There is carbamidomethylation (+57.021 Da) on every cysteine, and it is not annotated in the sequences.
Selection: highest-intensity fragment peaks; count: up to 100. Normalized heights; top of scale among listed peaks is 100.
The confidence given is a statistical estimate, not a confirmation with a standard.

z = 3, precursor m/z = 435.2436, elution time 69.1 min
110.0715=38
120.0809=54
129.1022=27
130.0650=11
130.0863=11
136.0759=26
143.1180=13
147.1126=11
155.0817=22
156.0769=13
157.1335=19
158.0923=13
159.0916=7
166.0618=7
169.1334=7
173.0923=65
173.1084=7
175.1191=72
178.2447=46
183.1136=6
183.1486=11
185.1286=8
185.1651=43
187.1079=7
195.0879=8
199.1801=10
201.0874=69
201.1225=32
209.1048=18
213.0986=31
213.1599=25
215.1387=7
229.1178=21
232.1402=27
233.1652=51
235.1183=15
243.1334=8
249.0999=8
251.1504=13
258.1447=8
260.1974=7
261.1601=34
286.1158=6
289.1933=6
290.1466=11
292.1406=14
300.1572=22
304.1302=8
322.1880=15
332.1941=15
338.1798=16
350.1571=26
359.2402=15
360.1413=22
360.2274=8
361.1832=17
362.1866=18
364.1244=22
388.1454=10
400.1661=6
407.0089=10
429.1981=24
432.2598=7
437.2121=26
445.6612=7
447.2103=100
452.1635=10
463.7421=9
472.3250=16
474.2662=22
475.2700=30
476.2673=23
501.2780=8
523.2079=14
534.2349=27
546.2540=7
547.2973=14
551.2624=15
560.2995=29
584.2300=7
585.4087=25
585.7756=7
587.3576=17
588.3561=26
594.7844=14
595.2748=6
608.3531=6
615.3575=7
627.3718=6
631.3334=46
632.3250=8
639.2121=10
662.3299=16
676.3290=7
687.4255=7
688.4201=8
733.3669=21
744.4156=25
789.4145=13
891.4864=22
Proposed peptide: AEVIFIALPHGH (confidence 99%)
Molecular formula: C62H94N16O15
Theoretical neutral mass: 1302.7085 Da
Error: +0.4 ppm
Cleavages seen: 8 of 11
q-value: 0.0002
Measured neutral mass: 1302.709 Da
Residues the ladder does not order: A1-E2, F5-I6, A7-L8
Interpreted peaks:
  156.0769 y1
  213.0986 y2
  350.1571 y3
  447.2103 y4
  631.3334 y6
  891.4864 y8
  201.0874 b2
  300.1572 b3
  195.0879 y2-H2O
  429.1981 y4-H2O
  173.0923 a2
  292.1406 internal PHG
  360.2274 internal VIF
  110.0715 imm. H
  120.0809 imm. F

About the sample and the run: The sample under study is from Moorella thermoacetica ATCC 39073. Experimental condition: strain: ATCC 39073. Cleaved with trypsin. Spectra were recorded on Orbitrap Fusion Lumos using HCD fragmentation.